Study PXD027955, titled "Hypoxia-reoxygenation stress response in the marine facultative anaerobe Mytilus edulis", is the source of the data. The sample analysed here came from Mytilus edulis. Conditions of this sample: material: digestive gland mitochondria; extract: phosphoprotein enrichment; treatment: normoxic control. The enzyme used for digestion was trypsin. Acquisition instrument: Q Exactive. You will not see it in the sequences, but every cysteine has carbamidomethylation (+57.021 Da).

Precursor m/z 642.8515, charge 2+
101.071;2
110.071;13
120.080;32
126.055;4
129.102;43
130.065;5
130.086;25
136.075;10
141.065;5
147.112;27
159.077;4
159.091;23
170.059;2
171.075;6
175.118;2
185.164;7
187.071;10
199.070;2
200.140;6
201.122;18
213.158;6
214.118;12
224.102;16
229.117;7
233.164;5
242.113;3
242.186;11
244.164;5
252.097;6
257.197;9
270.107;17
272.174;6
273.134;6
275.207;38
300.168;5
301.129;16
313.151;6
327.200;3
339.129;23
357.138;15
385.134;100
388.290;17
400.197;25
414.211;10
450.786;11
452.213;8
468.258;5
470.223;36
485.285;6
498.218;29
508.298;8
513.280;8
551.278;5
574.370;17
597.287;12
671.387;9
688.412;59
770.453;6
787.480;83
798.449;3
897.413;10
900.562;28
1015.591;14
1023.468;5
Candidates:
1. [Gln->pyro-Glu]-QSADIVNWLKK, probability 99%
Mods: cyclisation to pyroglutamate on the N-terminus
Elemental formula: C59H93N15O17
Backbone bonds with an ion: 9 of 10
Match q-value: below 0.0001
Protein: Protein disulfide-isomerase (MEDL_49254, A0A8S3TYR7)
Protein positions: 117-127
Measured neutral mass: 1283.688 Da
Stretches of unproven order: Q1-S2
Annotated peaks: {"101.07": "imm(Q)", "129.10": "y1-H2O", "130.09": "y1-NH3", "141.07": "int SA-H2O", "147.11": "y1", "159.08": "int SA", "159.09": "imm(W)", "171.08": "a2", "185.16": "int IV-CO", "187.07": "int AD", "199.07": "b2", "201.12": "int DI-CO", "213.16": "int IV", "214.12": "int VN", "229.12": "int DI", "242.11": "a3", "242.19": "int LK", "252.10": "b3-H2O", "257.20": "y2-H2O", "270.11": "b3", "272.17": "int WL-CO", "273.13": "int NW-CO", "275.21": "y2", "300.17": "int WL", "301.13": "int NW", "327.20": "int IVN", "357.14": "a4", "385.13": "b4", "388.29": "y3", "400.20": "int VNW", "414.21": "int NWL", "450.79": "y7++", "470.22": "a5", "498.22": "b5", "508.30": "y8++", "513.28": "int IVNW", "574.37": "y4", "597.29": "b6", "671.39": "y5-NH3", "688.41": "y5", "770.45": "y6-NH3", "787.48": "y6", "897.41": "b8", "900.56": "y7", "1015.59": "y8"}